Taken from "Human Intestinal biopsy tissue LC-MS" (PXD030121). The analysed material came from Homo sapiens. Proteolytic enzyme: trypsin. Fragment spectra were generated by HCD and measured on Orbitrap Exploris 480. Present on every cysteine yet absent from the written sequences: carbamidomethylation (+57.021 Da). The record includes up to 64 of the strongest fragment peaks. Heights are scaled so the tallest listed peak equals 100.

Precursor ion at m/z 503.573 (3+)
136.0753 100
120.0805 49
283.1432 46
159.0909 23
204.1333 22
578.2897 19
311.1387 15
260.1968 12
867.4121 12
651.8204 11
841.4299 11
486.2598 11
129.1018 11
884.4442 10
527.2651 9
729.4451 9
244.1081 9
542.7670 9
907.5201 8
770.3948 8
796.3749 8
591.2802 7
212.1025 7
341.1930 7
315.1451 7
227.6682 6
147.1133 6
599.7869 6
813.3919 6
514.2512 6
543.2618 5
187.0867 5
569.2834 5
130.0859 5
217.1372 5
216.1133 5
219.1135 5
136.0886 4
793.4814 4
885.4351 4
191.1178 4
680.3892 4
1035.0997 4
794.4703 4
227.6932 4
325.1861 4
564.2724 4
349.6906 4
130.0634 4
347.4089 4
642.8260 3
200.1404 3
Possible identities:
* YFAGWADK(carb)WHGK [0.80]
* (carb)-YFAGWADKWHGK [0.05]
* none of these [0.15]
Too few site-determining ions to place the modification firmly.
Source protein: Aldehyde dehydrogenase X, mitochondrial (ALDH1B1, P30837)
Protein positions: 148-159
Species: Homo sapiens
Peak identities under the best match:
imm. F 120.0805
y1-18 129.1018
y1-17 130.0859
imm. Y 136.0753
y1 147.1133
imm. W 159.0909
FA-28 internal 191.1178
y2 204.1333
GW-28 internal 216.1133
FA internal 219.1135
GW internal 244.1081
a2 283.1432
b2 311.1387
AGW internal 315.1451
y3 341.1930
y5^2+ 349.6906
y4 527.2651
y9^2+ 564.2724
y10-17^2+ 591.2802
y10^2+ 599.7869
y6-17 796.3749
y6 813.3919
y7-17 867.4121
y7 884.4442